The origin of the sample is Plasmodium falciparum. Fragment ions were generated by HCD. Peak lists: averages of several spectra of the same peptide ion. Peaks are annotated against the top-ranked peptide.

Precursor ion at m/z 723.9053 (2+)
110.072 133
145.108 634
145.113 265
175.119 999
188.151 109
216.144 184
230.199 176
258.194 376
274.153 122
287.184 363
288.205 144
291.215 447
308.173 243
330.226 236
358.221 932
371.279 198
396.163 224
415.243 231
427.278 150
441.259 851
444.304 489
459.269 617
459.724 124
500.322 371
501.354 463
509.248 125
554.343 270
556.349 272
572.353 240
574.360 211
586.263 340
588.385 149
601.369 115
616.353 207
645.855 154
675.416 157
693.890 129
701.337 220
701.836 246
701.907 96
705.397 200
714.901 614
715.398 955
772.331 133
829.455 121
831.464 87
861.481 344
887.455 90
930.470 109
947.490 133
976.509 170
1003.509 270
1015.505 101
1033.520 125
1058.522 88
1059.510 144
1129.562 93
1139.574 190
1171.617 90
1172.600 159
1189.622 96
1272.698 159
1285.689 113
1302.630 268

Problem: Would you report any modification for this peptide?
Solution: Yes, it carries an iTRAQ 4-plex tag on the N-terminus.

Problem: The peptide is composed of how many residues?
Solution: 11 residues in total.

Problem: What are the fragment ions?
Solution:
175.12 → y1 +R
444.30 → y3 +LR
616.35 → y5 +GD
947.49 → y8 +TTE
1189.62 → y10 +IE
258.19 → b1 +[+144.1021]-I
371.28 → b2 +I
500.32 → b3 +E
601.37 → b4 +T
831.46 → b6 +TE
1003.51 → b8 +GD
1272.70 → b10 +LR
427.28 → y3-17
930.47 → y8-17
1058.52 → y9-18
1059.51 → y9-17
1171.62 → y10-18
1172.60 → y10-17
230.20 → a1
714.90 → prec-18(2+)
715.40 → prec-17(2+)
145.11 → whole tag

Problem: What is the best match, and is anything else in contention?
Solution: [+144.1021]-IIETTEGDLRR
Est. probability: 99%
Lower-ranked matches: none found

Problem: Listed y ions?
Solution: y1, y3, y5, y8 and y10.

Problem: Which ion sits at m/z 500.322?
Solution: m/z 500.322: b3, the first 3 residues (IIE), charge 1+.